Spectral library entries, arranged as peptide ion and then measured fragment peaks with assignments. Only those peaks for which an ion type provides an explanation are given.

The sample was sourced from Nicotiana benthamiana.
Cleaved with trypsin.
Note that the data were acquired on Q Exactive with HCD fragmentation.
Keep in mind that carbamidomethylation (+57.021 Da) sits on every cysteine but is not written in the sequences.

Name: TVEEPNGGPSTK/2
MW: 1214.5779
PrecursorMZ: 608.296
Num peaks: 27
173.129 100 a2
183.113 2 b2-H2O
201.124 44 b2
212.104 1 int. PN
229.118 3 int. VE
231.098 6 int. EE-CO
241.081 5 int. EE-H2O
248.161 2 y2
259.093 11 int. EE
312.156 3 b3-H2O
330.166 14 b3
370.683 4 y8-NH3^2+
379.195 21 y8^2+
432.246 9 y4
459.212 3 b4
489.267 6 y5
546.286 8 y6
599.296 1 p-H2O^2+
660.335 4 y7
739.376 5 y8-H2O
740.363 6 y8-NH3
757.384 79 y8
868.415 9 y9-H2O
869.406 3 y9-NH3
886.424 16 y9
997.459 12 y10-H2O
1015.469 60 y10
Reliability: 99%

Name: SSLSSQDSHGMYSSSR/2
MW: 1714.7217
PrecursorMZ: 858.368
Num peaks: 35
175.070 19 b2
175.118 23 y1
262.151 10 y2
270.144 39 b3-H2O
288.154 16 b3
349.181 16 y3
357.177 10 b4-H2O
375.187 15 b4
418.154 14 int. SSQD
436.213 32 y4
444.207 7 b5-H2O
506.215 14 y9^2+
599.279 31 y5
618.751 7 y11-H2O^2+
619.250 13 y11-NH3^2+
671.278 51 y12^2+
714.790 66 y13^2+
718.785 7 b14-H2O^2+
730.319 32 y6
762.826 13 y14-NH3^2+
771.329 44 y14^2+
787.338 100 y7
792.331 9 b8
814.848 10 y15^2+
849.357 61 p-H2O^2+
924.396 48 y8
929.393 19 b9
1011.429 71 y9
1117.448 22 b11
1126.457 64 y10
1237.486 12 y11-NH3
1254.505 28 y11
1280.511 13 b12
1341.542 49 y12
1428.575 48 y13
Reliability: 99%

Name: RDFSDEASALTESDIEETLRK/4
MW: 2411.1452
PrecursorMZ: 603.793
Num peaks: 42
157.133 21 int. AL-CO
159.076 15 int. AS
185.128 12 int. AL
187.144 11 int. LT-CO
197.129 12 int. LT-H2O
200.139 8 y3-NH3^2+
201.123 29 int. DI-CO
203.102 16 int. TE-CO
215.139 15 int. LT
229.118 9 int. DI
231.097 20 int. TE
375.655 8 b6^2+
419.205 7 b3
433.158 10 int. TESD
445.686 16 b8-H2O^2+
506.235 11 b4
517.348 16 y4
545.791 23 y9^2+
610.312 36 y10^2+
621.261 82 b5
652.328 8 y11-NH3^2+
660.834 100 y11^2+
708.370 11 y12-H2O^2+
708.875 14 y12-NH3^2+
717.376 62 y12^2+
722.312 10 a6
743.889 8 y13-H2O^2+
750.301 97 b6
752.895 23 y13^2+
775.432 39 y6
793.350 8 a7
796.409 38 y14^2+
821.339 47 b7
831.932 7 y15^2+
890.363 41 b8-H2O
908.370 18 b8
951.413 15 a9
979.400 37 b9
1003.543 13 y8
1090.574 52 y9
1219.619 21 y10
1320.661 21 y11
Reliability: 99%

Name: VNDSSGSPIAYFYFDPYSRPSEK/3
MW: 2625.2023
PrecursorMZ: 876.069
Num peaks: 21
197.092 17 b2-NH3
214.118 33 b2
282.182 12 int. PIA
329.145 26 b3
460.241 12 y4
482.251 15 y8^2+
866.431 15 y7
885.416 22 y14^2+
963.488 100 y8
990.475 55 y16^2+
1034.008 10 y17^2+
1062.505 24 y18^2+
1078.518 26 y9
1097.501 10 y19-NH3^2+
1106.020 31 y19^2+
1207.052 34 y21^2+
1225.574 27 y10
1388.646 33 y11
1535.715 36 y12
1698.775 18 y13
1699.788 22 y13 13C
Reliability: 90%

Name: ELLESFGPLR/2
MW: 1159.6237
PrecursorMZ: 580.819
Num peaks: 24
155.081 3 int. GP
175.119 16 y1
183.150 3 int. PL-CO
199.180 5 int. LL-CO
211.143 3 int. PL
215.138 88 a2
225.124 12 b2-H2O
227.175 6 int. LL
243.133 69 b2
312.156 4 int. LES-H2O
330.166 5 int. LES
338.207 13 b3-H2O
356.218 6 b3
368.230 4 y3-NH3
385.253 11 y3
425.251 8 y4-NH3
442.277 43 y4
572.309 3 p-NH3^2+
589.345 31 y5
659.354 4 y6-NH3
676.376 100 y6
787.410 13 y7-H2O
805.418 90 y7
918.501 70 y8
Reliability: 99%